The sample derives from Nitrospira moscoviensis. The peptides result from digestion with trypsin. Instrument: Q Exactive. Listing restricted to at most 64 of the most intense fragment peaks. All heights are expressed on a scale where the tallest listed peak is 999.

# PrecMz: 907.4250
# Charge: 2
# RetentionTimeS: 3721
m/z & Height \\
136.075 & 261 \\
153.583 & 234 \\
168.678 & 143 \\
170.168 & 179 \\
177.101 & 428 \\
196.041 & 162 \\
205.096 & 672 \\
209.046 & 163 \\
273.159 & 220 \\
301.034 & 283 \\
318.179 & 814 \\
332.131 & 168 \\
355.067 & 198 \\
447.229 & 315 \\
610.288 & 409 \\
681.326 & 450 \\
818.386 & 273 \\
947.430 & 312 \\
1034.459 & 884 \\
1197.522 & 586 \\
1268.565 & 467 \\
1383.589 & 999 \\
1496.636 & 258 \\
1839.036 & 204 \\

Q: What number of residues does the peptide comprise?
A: Peptide length = 17 residues.

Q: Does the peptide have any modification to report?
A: No, none.

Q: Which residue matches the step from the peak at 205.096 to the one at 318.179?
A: The residue matching the gap of 113.083 is leucine or isoleucine (L/I), residue mass 113.084.

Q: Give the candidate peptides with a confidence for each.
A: GFLIDAYSEHAYGGTGR
Estimated probability: 0.99
Alternative assignments: none

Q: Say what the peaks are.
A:
mz,ion
136.075,imm. Y
177.101,a2
205.096,b2
318.179,b3
447.229,y5
610.288,y6
681.326,y7
818.386,y8
947.430,y9
1034.459,y10
1197.522,y11
1268.565,y12
1383.589,y13

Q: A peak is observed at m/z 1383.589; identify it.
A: m/z 1383.589: y13, the last 13 residues (DAYSEHAYGGTGR), charge 1+.

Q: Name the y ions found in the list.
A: y5, y6, y7, y8, y9, y10, y11, y12 and y13.